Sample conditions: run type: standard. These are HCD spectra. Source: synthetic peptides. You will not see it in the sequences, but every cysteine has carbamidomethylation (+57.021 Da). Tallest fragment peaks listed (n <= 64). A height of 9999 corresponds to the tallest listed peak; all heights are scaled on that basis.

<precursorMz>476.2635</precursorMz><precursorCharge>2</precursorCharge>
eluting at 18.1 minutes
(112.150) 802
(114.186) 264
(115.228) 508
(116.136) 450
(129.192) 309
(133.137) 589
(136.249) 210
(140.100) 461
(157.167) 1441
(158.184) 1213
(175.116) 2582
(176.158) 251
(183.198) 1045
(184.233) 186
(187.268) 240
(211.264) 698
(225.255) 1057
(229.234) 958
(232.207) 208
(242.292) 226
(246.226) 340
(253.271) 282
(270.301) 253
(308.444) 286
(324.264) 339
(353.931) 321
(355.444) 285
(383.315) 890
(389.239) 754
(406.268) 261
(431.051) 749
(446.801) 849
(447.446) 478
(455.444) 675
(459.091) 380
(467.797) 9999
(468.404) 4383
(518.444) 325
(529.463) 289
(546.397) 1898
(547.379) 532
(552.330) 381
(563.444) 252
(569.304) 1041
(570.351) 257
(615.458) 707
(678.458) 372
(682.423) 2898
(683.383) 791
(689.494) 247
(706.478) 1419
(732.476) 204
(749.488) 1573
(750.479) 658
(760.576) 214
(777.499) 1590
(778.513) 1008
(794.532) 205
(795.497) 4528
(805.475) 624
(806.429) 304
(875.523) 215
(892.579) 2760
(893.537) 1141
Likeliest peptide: RILYCAR - 0.60; else other - 0.40
Ions assigned:
y1: 175.116